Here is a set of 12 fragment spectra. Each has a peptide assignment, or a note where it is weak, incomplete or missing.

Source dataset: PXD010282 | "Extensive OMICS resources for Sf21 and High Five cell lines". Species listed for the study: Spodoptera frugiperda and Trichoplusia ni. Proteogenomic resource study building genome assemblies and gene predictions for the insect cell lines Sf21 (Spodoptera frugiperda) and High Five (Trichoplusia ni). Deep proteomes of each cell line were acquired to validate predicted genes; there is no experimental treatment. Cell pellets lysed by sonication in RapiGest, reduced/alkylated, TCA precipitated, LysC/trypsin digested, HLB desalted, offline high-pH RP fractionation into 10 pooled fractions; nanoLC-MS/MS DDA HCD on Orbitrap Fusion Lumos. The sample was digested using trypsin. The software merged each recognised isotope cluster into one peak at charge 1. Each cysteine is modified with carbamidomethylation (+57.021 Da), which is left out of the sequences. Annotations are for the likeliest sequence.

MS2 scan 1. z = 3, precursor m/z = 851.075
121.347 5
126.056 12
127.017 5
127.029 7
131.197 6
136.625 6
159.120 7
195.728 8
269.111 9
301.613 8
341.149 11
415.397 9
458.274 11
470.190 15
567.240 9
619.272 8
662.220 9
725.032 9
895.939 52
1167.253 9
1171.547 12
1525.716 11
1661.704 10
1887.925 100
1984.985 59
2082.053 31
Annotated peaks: y17 at 1887.925, y18 at 1984.985, y16^2+ at 895.939, y19 at 2082.053, b4 at 470.190, y10 at 1171.547, y4 at 458.274, b3 at 341.149, y13 at 1525.716, b5 at 567.240
Interpretation: DPQEPPPPPAPEKPWAEDDSPVR (high)

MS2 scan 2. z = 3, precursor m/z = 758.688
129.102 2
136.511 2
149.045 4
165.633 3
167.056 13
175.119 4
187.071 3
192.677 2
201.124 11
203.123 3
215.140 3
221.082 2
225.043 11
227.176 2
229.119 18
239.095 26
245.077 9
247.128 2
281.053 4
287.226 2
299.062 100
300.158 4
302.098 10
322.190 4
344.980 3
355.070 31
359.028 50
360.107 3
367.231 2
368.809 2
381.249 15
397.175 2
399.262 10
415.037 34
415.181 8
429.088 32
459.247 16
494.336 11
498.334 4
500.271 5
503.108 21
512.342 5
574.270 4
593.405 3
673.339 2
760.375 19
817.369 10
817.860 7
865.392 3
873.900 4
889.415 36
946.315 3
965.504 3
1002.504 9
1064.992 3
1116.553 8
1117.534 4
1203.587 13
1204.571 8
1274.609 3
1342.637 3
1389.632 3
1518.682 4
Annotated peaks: y7 at 889.415, y6 at 760.375, b2 at 229.119, y3 at 459.247, y10 at 1203.587, a2 at 201.124, DEG internal at 302.098, y14^2+ at 817.369, y8 at 1002.504, b4 at 415.181, y9 at 1116.553, y4 at 574.270, EGL internal at 300.158, y1 at 175.119, y13 at 1518.682, y15^2+ at 873.900, y2 at 322.190, DED internal at 360.107, y12 at 1389.632, y11 at 1274.609, y15-NH3^2+ at 865.392, y5 at 673.339, b4-H2O at 397.175
Interpretation: LDEGLLDEDASNIESVDHFR (very high)

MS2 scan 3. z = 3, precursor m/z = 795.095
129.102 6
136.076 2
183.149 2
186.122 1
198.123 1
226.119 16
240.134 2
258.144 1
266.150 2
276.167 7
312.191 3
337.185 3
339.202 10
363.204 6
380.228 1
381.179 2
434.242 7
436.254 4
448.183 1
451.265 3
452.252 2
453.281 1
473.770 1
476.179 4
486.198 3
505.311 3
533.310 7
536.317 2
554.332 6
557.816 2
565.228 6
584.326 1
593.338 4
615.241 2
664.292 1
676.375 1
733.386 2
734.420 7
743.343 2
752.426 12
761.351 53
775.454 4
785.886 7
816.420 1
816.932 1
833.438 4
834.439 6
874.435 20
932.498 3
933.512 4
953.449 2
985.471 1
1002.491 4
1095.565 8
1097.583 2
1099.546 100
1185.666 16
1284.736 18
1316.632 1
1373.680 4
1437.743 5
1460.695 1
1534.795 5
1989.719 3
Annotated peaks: y9 at 1099.546, y6 at 761.351, y7 at 874.435, b14 at 1284.736, b3-NH3 at 226.119, b13 at 1185.666, b8 at 752.426, PQL internal at 339.202, b8-H2O at 734.420, PPPAA internal at 434.242, PPPAAV internal at 533.310, y1-H2O at 129.102, y4 at 565.228, PPPA internal at 363.204, b6 at 554.332, y13 at 1437.743, y14 at 1534.795, y8 at 1002.491, b5-NH3 at 436.254, b13^2+ at 593.338, PIT internal at 312.191, PVCE internal at 486.198, PPAA internal at 337.185, PAA internal at 240.134, y6^2+ at 381.179, y6-H2O at 743.343, b12^2+ at 557.816, b6-H2O at 536.317, PVCEE internal at 615.241, PPA internal at 266.150, y8-NH3 at 985.471, b13-H2O^2+ at 584.326, b10^2+ at 473.770, y2-H2O at 258.144, b5 at 453.281, y15^2+ at 816.420, y5 at 664.292, GK internal at 186.122
Interpretation: GGKPITPTPPPAAVPQLPVCEEK (very high)

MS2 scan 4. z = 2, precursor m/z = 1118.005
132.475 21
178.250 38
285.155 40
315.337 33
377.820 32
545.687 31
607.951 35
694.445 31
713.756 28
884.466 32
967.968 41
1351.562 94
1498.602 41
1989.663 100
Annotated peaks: y12 at 1351.562, y13 at 1498.602, b3 at 285.155, b8 at 884.466
Interpretation: VNAITHTFPSSTDEDEDTQK (low)

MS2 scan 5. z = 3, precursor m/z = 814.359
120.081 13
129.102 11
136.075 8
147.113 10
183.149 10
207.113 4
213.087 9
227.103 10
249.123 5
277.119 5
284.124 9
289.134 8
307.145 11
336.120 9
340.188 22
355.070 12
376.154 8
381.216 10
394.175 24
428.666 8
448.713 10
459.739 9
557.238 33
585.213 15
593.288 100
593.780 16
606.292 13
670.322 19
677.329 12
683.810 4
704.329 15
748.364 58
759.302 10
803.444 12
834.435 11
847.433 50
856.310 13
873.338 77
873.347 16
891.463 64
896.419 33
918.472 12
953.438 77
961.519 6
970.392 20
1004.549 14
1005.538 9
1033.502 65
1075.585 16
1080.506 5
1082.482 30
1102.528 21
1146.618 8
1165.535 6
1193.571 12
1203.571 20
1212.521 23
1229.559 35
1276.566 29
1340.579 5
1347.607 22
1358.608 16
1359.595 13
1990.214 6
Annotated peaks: y8 at 953.438, b7 at 873.338, y10 at 1229.559, y4 at 557.238, y7 at 896.419, y9 at 1082.482, y3 at 394.175, b10 at 1212.521, PLE internal at 340.188, b8 at 970.392, y5 at 670.322, PDEEN internal at 585.213, b11 at 1359.595, b7-NH3 at 856.310, imm F at 120.081, y1-H2O at 129.102, y2 at 307.145, b6 at 759.302, y1 at 147.113, y7^2+ at 448.713, EGP internal at 284.124, imm Y at 136.075, b2 at 289.134, b7-NH3^2+ at 428.666, y11-H2O at 1340.579
Interpretation: CKPDEENPLEFEGPEIYSCK (very high)

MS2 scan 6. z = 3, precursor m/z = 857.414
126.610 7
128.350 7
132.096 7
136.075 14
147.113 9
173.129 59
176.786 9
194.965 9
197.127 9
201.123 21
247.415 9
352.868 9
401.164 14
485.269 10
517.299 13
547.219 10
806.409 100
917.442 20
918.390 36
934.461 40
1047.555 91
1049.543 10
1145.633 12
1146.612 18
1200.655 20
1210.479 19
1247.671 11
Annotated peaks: y7 at 806.409, y9 at 1047.555, a2 at 173.129, y8 at 934.461, b9 at 918.390, b2 at 201.123, y8-NH3 at 917.442, b11 at 1210.479, y10 at 1146.612, imm Y at 136.075, y4 at 517.299, y11 at 1247.671, y1 at 147.113
Interpretation: SLSDSDQNAYELTVLQGTMEQIK (high)

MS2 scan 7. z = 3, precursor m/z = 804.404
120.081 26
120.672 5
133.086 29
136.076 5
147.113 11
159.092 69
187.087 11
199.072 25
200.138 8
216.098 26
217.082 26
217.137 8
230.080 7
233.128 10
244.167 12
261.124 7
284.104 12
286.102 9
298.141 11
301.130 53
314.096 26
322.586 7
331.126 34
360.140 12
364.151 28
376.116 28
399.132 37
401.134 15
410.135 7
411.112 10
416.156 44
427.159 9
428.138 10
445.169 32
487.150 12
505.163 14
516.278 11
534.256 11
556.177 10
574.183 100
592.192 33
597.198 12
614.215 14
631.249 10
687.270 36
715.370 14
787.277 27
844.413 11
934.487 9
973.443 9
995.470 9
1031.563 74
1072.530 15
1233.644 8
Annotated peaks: y9 at 1031.563, b3 at 364.151, b2 at 217.082, imm F at 120.081, b2-H2O at 199.072, y2 at 244.167, y1 at 147.113, y9^2+ at 516.278, PEA internal at 298.141, b5 at 534.256, y8 at 934.487, y11 at 1233.644, imm Y at 136.076
Interpretation: SEFVAFPEALSMAPYATVQQPK (high)

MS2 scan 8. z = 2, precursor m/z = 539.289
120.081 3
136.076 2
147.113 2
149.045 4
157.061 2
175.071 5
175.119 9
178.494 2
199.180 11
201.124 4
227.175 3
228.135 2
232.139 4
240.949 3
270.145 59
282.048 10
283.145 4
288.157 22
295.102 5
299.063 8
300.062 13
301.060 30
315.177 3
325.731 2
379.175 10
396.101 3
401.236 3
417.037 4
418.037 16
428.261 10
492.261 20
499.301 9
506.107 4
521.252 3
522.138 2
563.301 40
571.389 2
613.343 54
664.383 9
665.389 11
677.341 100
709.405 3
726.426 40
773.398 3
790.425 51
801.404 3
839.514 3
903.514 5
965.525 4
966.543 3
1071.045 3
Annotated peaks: y6 at 677.341, b3-H2O at 270.145, y6-CH4SO at 613.343, y7 at 790.425, y7-CH4SO at 726.426, y5 at 563.301, b3 at 288.157, y4 at 492.261, LL-CO internal at 199.180, y4-CH4SO at 428.261, y3 at 379.175, y5-CH4SO at 499.301, y1 at 175.119, b2 at 175.071, y8 at 903.514, SL internal at 201.124, y2 at 232.139, y3-CH4SO at 315.177, y8-CH4SO at 839.514, LL internal at 227.175, b4 at 401.236, y7-NH3 at 773.398, LN internal at 228.135, b2-H2O at 157.061
Interpretation: SSLLNALM[Oxidation]GR (very high)

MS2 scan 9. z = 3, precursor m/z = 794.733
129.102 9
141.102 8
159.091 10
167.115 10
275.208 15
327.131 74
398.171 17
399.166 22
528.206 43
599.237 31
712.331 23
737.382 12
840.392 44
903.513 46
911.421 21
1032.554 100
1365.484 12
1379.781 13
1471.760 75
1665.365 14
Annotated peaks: y9 at 1032.554, y13 at 1471.760, PND internal at 327.131, y8 at 903.513, b7 at 840.392, PWDE internal at 528.206, b5 at 599.237, b6 at 712.331, PWD internal at 399.166, b8 at 911.421, y2 at 275.208, imm W at 159.091, y1-H2O at 129.102, a2 at 141.102
Interpretation: APWDEIQAPNDIEDEATVLKK (high)

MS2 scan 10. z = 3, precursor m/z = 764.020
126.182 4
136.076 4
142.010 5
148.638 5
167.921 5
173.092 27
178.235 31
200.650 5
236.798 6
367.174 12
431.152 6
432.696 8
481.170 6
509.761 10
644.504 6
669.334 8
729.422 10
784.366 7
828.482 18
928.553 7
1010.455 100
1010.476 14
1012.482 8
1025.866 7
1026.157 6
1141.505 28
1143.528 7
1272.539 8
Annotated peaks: y8 at 1010.455, y9 at 1141.505, b2 at 173.092, b9^2+ at 509.761, y10 at 1272.539, y5 at 669.334, y6 at 784.366, imm Y at 136.076
Interpretation: TALPHDVFHMMPEDVTYMR (high)

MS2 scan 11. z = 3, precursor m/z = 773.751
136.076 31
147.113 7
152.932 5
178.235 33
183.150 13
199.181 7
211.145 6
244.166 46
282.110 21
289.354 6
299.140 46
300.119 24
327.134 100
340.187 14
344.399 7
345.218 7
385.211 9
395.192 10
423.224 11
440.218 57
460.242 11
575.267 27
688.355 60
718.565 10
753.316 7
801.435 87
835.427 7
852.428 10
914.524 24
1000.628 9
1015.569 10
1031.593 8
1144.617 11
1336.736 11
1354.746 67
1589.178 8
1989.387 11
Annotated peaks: b2 at 327.134, y7 at 801.435, y12 at 1354.746, y6 at 688.355, b3 at 440.218, y2 at 244.166, a2 at 299.140, imm Y at 136.076, y5 at 575.267, PDS internal at 300.119, y8 at 914.524, PDS-H2O internal at 282.110, PLE internal at 340.187, LP-CO internal at 183.150, y4 at 460.242, y12-H2O at 1336.736, y10 at 1144.617, y9 at 1015.569, b7 at 852.428, y1 at 147.113, y3 at 345.218, LP internal at 211.145
Interpretation: YYLLPDSLPLETLLIDDTPK (very high)

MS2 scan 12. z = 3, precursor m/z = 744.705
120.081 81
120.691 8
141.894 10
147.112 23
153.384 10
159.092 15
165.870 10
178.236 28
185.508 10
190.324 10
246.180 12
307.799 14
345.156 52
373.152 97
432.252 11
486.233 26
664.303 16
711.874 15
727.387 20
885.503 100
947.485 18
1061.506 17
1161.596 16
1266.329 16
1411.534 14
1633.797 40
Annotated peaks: y8 at 885.503, b3 at 373.152, imm F at 120.081, a3 at 345.156, y14 at 1633.797, b4 at 486.233, y1 at 147.112, y2 at 246.180
Interpretation: [Gln->pyro-Glu]-QNFLLFDM[Oxidation]TTHPLTDNVVK (high)